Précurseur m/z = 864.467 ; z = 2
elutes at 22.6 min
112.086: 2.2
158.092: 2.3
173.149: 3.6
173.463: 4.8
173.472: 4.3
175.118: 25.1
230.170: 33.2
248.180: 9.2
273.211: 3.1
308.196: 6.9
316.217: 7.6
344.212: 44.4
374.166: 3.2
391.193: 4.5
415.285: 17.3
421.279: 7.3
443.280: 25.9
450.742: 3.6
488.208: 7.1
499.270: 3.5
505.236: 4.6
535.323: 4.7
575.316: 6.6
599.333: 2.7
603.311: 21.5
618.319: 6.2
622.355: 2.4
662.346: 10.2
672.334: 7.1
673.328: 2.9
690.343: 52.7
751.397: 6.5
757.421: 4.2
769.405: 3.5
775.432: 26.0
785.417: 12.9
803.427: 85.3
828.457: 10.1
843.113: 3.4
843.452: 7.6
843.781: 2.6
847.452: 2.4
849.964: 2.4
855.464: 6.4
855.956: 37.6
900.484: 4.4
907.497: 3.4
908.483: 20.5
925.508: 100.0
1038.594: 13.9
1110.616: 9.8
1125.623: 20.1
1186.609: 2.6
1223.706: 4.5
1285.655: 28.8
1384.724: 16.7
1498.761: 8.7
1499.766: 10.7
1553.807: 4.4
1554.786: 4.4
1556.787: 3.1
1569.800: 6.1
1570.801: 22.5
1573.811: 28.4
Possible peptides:
1) [TMT6plex]-NVC[Carbamidomethyl]SLPPIINSER: 0.99
Mods: a TMT 6/10/11-plex tag on the N-terminus and carbamidomethylation on C3; Chemical formula: C71[13C]4H127N20[15N]O23S; Calculated monoisotopic mass: 1726.9239 Da; Bond coverage: 10 of 12; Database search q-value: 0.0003; Source protein: phenylalanine--tRNA ligase (CTHT_0024970, G0S5P2); Protein's organism: Chaetomium thermophilum
Fragment matches: 925.508 [y8], 803.427 [b5], 690.343 [b4], 344.212 [b1], 855.956 [parent-NH3^2+], 230.170 [intact tag], 1285.655 [y11], 775.432 [a5], 443.280 [b2], 175.118 [y1], 603.311 [b3], 908.483 [y8-NH3], 1125.623 [y10], 415.285 [a2], 1384.724 [y12], 1038.594 [y9], 785.417 [b5-H2O], 662.346 [a4], 828.457 [y7], 1110.616 [b8], 316.217 [a1], 421.279 [internal LPPI], 488.208 [y4-NH3], 672.334 [b4-H2O], 308.196 [internal LPP], 575.316 [a3], 855.464 [parent-H2O^2+], 618.319 [y5], 535.323 [internal PPIIN], 505.236 [y4], 1223.706 [b9], 391.193 [y3], 900.484 [b6], 1553.807 [b12], 907.497 [y8-H2O], 374.166 [y3-NH3], 622.355 [internal PPIINS], 158.092 [y1-NH3], 112.086 [immonium R-NH3]

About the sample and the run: The sample was obtained from Thermochaetoides thermophila. The digestion used trypsin. Data were collected with HCD fragmentation on Q Exactive Plus.